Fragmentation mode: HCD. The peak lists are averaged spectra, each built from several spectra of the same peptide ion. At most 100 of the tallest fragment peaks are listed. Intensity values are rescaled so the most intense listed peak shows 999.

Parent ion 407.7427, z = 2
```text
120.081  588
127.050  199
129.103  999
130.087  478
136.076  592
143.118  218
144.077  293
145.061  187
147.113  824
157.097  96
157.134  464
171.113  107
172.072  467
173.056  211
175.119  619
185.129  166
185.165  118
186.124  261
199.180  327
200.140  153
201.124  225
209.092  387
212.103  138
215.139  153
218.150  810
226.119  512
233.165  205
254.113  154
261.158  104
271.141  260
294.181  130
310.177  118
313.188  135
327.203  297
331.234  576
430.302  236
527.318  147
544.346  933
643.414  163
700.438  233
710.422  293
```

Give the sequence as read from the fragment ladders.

The uncharged mass of the precursor at m/z 407.7427 (2+) is 813.471 Da.

y ions read from the C-terminal end; the starting point is water plus a proton (19.018):
y1 147.113: +128.095 = K
y2 218.150: +71.037 = A
y3 331.234: +113.084 = L/I
y4 430.302: +99.068 = V
y5 544.346: +114.044 = N
y6 643.414: +99.068 = V
y7 700.438: +57.024 = G
Difference between MH+ and the last y ion: 114.04 = N

b series, N-terminal end first, starting from the mass of a proton (1.007):
b2 172.072: +171.065 = a gap, perhaps G + N
b3 271.141: +99.069 = V

The matched sequence, NGVNVLAK, has a theoretical mass of 813.471 Da. The steps do not tell L from I, so the letters chosen there are not shown by the ladders.

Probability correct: 0.99
Interpreted peaks: 129.103 y1-H2O+, 130.087 y1-NH3+, 144.077 a2+, 147.113 y1+, 157.097 internal-GV, 157.134 internal-LA-CO, 172.072 b2+, 185.129 internal-LA, 200.140 y2-H2O+, 201.124 y2-NH3+, 218.150 y2+, 254.113 b3-NH3+, 271.141 b3+, 313.188 internal-VNV, 327.203 internal-NVL, 331.234 y3+, 430.302 y4+, 527.318 y5-NH3+, 544.346 y5+, 643.414 y6+, 700.438 y7+